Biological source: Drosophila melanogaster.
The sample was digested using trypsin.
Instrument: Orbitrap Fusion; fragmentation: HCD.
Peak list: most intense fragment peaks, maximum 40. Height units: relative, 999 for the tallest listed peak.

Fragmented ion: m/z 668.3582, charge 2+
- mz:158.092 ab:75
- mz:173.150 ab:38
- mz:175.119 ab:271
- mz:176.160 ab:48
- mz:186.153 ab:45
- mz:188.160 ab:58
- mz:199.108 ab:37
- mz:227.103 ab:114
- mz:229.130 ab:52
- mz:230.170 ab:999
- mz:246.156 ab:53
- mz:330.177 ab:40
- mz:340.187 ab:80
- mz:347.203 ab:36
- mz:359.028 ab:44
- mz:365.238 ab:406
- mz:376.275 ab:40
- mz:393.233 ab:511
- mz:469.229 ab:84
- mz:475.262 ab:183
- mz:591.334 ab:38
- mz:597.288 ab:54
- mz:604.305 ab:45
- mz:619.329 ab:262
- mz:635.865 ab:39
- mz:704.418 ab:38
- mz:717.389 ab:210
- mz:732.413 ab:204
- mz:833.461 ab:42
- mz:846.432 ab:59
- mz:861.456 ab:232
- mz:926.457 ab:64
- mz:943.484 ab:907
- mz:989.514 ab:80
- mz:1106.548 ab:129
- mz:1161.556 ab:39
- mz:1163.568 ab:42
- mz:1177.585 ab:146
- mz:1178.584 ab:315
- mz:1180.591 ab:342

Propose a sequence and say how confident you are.
(+229.16)-YPELEQTAR
ID confidence: secure

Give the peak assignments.
y1-NH3 = 158.092, y1 = 175.119, internal PE-CO = 199.108, internal PE = 227.103, y2-NH3 = 229.130, whole tag = 230.170, y2 = 246.156, y3-NH3 = 330.177, internal PEL = 340.187, y3 = 347.203, a1 = 365.238, b1 = 393.233, internal PELE = 469.229, y4 = 475.262, a3 = 591.334, internal PELEQ = 597.288, y5 = 604.305, b3 = 619.329, a4 = 704.418, y6 = 717.389, b4 = 732.413, a5 = 833.461, y7 = 846.432, b5 = 861.456, y8-NH3 = 926.457, y8 = 943.484, b6 = 989.514